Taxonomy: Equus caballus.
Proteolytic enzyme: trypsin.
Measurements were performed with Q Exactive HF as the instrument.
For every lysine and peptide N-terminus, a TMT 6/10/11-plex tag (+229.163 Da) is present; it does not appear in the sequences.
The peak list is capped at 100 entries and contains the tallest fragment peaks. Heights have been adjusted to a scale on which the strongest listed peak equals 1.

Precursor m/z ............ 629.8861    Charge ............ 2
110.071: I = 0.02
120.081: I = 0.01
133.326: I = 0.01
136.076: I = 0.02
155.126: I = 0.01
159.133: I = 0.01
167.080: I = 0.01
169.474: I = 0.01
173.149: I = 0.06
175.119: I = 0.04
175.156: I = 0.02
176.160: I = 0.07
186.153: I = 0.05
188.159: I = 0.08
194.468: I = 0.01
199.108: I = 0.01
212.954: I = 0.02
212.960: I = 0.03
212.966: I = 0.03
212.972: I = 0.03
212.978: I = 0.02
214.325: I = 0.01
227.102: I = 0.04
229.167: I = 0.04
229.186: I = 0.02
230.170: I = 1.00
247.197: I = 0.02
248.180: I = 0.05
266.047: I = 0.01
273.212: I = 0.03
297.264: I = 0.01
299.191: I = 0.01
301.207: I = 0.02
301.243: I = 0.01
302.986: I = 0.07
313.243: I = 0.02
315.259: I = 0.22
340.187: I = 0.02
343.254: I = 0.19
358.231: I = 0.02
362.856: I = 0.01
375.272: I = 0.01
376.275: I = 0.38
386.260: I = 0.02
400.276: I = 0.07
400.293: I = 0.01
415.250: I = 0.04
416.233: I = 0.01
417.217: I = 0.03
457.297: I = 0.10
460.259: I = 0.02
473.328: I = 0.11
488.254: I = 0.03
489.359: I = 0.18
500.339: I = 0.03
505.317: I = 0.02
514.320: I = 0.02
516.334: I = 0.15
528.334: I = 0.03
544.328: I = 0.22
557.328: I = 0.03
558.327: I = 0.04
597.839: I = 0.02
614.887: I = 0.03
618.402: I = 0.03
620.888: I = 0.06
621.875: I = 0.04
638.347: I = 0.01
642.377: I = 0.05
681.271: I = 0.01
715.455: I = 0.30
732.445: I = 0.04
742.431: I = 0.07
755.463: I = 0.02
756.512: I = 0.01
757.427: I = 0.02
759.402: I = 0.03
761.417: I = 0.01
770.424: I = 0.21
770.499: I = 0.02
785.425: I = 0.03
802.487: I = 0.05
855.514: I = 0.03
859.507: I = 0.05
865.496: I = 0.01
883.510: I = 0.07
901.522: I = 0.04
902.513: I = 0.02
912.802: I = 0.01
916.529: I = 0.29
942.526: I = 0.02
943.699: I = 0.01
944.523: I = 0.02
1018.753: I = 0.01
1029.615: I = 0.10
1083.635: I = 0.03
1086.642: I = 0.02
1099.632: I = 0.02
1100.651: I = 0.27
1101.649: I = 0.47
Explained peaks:
y1 +K 376.275
y2 +I 489.359
y3 +E 618.402
y4 +P 715.455
y4^2+ 358.231
y5 +S 802.487
y6 +G 859.507
y7 +G 916.529
b1 +I 343.254
b2 +G 400.276
b3 +G 457.297
b4 +S 544.328
b6 +PE 770.424
b7 +I 883.510
b7-H2O 865.496
a1 315.259
a4 516.334
a6 742.431
a7 855.514
prec-H2O^2+ 620.888
internal-PEI 340.187
intact tag 230.170
Best hit: IGGSPEIK - 99%
Monoisotopic mass: 1257.7698 Da
Precursor error: -9.7 ppm
Matched intensity: 57%
Backbone bonds with an ion: 7 of 7
From protein: Titin (TTN, A0A5F5PKC5)